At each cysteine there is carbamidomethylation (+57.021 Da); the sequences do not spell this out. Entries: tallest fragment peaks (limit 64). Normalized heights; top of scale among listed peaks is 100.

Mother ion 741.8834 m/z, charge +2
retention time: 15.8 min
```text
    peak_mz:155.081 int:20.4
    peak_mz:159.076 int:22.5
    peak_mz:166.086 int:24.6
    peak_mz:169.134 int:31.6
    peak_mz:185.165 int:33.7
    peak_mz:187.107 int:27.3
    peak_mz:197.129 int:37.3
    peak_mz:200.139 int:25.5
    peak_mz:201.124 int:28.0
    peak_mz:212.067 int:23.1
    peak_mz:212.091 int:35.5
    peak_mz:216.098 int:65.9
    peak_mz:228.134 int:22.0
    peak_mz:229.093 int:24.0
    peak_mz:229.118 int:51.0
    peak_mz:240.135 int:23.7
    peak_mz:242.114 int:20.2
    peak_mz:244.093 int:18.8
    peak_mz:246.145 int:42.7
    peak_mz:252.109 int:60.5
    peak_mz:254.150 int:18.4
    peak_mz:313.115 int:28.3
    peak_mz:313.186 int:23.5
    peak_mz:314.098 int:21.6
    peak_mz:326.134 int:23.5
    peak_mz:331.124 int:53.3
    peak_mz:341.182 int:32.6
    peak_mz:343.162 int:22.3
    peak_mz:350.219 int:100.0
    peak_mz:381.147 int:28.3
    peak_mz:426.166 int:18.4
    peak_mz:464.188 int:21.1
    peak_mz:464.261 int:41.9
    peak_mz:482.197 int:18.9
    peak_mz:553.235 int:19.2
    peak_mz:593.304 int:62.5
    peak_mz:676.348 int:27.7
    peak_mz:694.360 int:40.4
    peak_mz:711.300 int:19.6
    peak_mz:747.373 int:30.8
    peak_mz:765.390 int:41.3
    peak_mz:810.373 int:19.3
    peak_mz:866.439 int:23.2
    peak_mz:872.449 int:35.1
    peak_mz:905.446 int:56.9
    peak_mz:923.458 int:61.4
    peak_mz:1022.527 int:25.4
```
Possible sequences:
1) IVHNETATGVTNNL [firm, 99%]
Mods: none
Molecular formula: C62H103N19O23
Calculated mass: 1481.7474 Da
Error: +3.3 ppm
Explained intensity: 59%
Fragment assignments: 159.076 = internal TG, 185.165 = a2, 201.124 = internal VT, 216.098 = internal TN, 228.134 = y2-H2O, 229.093 = internal NN, 229.118 = y2-NH3, 244.093 = internal NE, 246.145 = y2, 252.109 = internal HN, 343.162 = y3-NH3, 350.219 = b3, 464.261 = b4, 482.197 = internal HNET, 593.304 = b5, 676.348 = b6-H2O, 747.373 = b7-H2O, 765.390 = b7, 866.439 = b8, 872.449 = y9-H2O, 905.446 = b9-H2O, 923.458 = b9, 1022.527 = b10

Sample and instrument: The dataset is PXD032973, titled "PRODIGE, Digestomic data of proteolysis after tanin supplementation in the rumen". The sample is from Medicago x varia. Enzyme: none (no digestion step).